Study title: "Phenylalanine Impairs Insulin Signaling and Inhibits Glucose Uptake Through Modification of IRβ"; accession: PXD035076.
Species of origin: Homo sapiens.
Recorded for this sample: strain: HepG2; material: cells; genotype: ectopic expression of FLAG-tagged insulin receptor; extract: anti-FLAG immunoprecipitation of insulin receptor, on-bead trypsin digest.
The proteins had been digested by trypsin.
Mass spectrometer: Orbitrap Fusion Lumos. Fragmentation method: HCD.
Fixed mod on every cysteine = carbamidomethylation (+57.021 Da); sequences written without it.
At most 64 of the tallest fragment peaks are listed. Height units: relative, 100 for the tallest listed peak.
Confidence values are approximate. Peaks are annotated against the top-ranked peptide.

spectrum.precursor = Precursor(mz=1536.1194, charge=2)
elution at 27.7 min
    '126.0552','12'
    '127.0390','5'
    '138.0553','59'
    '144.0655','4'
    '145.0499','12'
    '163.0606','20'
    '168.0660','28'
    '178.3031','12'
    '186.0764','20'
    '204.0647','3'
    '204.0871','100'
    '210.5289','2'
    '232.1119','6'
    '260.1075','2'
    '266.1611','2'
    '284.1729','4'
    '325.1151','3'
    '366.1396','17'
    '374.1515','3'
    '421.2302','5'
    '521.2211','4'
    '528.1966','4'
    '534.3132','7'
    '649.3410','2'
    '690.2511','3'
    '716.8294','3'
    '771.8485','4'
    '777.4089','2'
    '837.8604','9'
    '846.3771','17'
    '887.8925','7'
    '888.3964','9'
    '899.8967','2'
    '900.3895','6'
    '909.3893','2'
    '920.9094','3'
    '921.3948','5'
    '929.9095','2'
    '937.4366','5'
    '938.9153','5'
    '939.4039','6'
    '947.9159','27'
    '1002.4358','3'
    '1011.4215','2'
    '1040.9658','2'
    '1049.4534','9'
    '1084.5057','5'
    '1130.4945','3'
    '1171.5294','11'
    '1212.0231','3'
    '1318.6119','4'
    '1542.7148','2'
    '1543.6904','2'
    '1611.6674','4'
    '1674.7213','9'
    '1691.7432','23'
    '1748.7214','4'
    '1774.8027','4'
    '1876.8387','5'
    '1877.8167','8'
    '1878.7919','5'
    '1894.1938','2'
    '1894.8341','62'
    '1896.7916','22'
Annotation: HexNAc fragment at 138.0553, HexNAc fragment at 144.0655, HexNAc-2H2O at 168.0660, HexNAc-H2O at 186.0764, HexNAc at 204.0871, a2 at 232.1119, b2 at 260.1075, y2-H2O at 266.1611, y2 at 284.1729, HexHexNAc at 366.1396, b3 at 374.1515, y3 at 421.2302, b4 at 521.2211, Hex2HexNAc at 528.1966, y4 at 534.3132, y5 at 649.3410, y11++ at 716.8294, y6 at 777.4089, Y0++ at 846.3771, y7 at 937.4366, Y1++ at 947.9159, Y2++ at 1049.4534, y8 at 1084.5057, Y3++ at 1130.4945, y9 at 1171.5294, y10 at 1318.6119, Y0 at 1691.7432, Y1 at 1894.8341
Suggested sequence: CVN(HexNAc2Hex6)FSFCQDLHHK with an M+1 precursor
Conf.: 90%
Molecular formula: C125H192N24O61S2 | Calculated monoisotopic mass: 3069.2101 Da | Matched intensity: 67% | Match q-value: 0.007 | Protein's organism: Homo sapiens | Measured neutral mass: 3070.224 Da (M+1 peak) | Stretches of unproven order: C1-V2, H12-K13